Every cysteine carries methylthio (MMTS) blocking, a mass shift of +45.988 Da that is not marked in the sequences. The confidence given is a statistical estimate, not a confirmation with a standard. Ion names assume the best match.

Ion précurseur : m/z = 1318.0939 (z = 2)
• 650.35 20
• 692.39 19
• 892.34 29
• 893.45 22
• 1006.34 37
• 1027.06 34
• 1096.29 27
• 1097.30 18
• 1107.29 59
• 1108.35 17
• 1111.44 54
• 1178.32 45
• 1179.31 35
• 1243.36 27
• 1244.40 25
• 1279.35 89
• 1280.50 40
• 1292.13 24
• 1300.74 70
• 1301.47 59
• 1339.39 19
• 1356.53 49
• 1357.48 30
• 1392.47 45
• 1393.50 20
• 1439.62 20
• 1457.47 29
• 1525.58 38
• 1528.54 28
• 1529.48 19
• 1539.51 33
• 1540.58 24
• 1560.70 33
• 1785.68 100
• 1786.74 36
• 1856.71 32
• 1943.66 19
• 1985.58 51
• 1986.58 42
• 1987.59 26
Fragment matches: 650.35 = b6; 892.34 = y8; 1006.34 = y9; 1096.29 = b10; 1097.30 = b10 M+1; 1107.29 = y10; 1108.35 = y10 M+1; 1178.32 = y11; 1179.31 = y11 M+1; 1243.36 = b11; 1244.40 = b11 M+1; 1279.35 = y12; 1280.50 = y12 M+1; 1339.39 = b12-NH3; 1356.53 = b12; 1357.48 = b12 M+1; 1392.47 = y13; 1393.50 = y13 M+1; 1439.62 = b13-H2O; 1457.47 = b13; 1528.54 = b14; 1529.48 = b14 M+1; 1539.51 = y14; 1540.58 = y14 M+1; 1943.66 = b18; 1985.58 = y18; 1986.58 = y18 M+1
Proposed sequence: GHLDNISNNMFLTATNAENGEMNK (0.90)
Modifications: none; Formula: C108H171N33O40S2; Calculated monoisotopic mass: 2634.1802 Da; Cleavages seen: 9 of 23; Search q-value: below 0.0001; Measured neutral mass: 2634.173 Da

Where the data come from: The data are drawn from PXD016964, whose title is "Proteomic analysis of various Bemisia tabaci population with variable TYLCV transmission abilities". Sample: Bemisia tabaci. Sample details: material: whole adult insects; medium: cotton seedlings. Peptides were generated by digestion with trypsin. Acquisition instrument: LTQ Orbitrap Velos. Fragment tolerance: 0.5 m/z.